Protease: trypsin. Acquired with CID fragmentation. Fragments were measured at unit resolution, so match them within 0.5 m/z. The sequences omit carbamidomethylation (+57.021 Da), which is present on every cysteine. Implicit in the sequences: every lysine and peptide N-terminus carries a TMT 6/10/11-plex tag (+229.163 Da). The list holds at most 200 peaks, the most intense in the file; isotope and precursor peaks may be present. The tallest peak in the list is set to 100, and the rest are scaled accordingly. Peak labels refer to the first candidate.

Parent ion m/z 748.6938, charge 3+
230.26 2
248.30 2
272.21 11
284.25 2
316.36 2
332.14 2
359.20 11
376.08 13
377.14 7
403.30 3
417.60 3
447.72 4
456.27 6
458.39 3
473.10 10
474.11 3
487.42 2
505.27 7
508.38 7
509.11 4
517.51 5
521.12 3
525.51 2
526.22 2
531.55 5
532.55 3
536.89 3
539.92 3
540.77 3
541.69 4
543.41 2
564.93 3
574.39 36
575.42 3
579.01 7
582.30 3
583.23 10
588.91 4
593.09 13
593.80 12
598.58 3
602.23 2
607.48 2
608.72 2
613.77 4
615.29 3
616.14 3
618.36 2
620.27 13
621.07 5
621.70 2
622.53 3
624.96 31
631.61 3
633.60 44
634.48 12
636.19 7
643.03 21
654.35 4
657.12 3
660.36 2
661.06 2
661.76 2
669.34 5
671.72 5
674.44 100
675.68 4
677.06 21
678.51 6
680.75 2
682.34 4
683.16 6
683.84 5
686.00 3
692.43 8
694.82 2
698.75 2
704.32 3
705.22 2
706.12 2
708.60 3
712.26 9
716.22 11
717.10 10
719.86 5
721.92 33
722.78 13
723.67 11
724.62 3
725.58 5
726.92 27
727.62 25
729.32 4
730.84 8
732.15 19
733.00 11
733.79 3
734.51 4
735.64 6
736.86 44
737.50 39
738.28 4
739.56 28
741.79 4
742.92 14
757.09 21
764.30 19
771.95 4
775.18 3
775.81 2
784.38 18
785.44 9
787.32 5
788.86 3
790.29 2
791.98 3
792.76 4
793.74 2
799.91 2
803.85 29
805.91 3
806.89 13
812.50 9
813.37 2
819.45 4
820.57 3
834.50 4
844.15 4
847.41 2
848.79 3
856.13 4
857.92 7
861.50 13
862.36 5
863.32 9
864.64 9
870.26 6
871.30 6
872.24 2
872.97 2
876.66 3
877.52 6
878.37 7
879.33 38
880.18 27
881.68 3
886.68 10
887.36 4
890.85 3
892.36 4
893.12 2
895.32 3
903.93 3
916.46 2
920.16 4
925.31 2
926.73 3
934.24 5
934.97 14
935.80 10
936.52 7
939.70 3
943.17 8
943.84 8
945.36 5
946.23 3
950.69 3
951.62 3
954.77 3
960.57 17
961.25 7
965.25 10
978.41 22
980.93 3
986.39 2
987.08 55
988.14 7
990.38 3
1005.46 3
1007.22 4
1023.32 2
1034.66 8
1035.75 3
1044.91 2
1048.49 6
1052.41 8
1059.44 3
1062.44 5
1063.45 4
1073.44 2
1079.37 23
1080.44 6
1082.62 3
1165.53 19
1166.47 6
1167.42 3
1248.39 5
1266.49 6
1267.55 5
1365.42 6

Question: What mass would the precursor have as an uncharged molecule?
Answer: Neutral mass = 3 × (m/z − 1.00728) = 2243.060 Da.

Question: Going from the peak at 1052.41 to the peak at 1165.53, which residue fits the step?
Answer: The spacing of 113.12 matches leucine or isoleucine (L/I), whose residue mass is 113.08.

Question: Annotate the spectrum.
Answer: y2 (272.21) | y3 (359.20) | y4 (473.10) | y5 (620.27) | y7 (764.30) | y8 (879.33) | y9 (978.41) | y10 (1079.37) | y14²⁺ (727.62) | b6 (878.37) | b7 (965.25) | b8 (1052.41) | b9 (1165.53) | b9²⁺ (583.23) | b10 (1266.49) | b10²⁺ (633.60) | b13²⁺ (784.38) | b15²⁺ (886.68) | b16²⁺ (943.84) | b17²⁺ (987.08) | b9-H2O²⁺ (574.39) | b10-H2O²⁺ (624.96) | b11-H2O²⁺ (674.44) | b14-H2O²⁺ (803.85) | p-H2O³⁺ (742.92) | y4 13C (474.11) | y8 13C (880.18) | y10 13C (1080.44) | b9 13C (1166.47) | b10 13C (1267.55)

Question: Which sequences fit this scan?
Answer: LDSMDSSSITVDSGFNSPR (very high, 99%)

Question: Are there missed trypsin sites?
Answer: None present.

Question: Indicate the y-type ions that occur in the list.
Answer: y2, y3, y4, y5, y7, y8, y9, y10 and y14.

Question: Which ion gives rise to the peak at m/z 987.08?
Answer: Ion b17²⁺ is the peak at m/z 987.08: the first 17 residues (LDSMDSSSITVDSGFNS), charge 2+.

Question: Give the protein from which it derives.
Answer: Storkhead-box protein 2 (STOX2, Q9P2F5, Homo sapiens), residues 844 to 862; number of other genes with the same peptide: 1.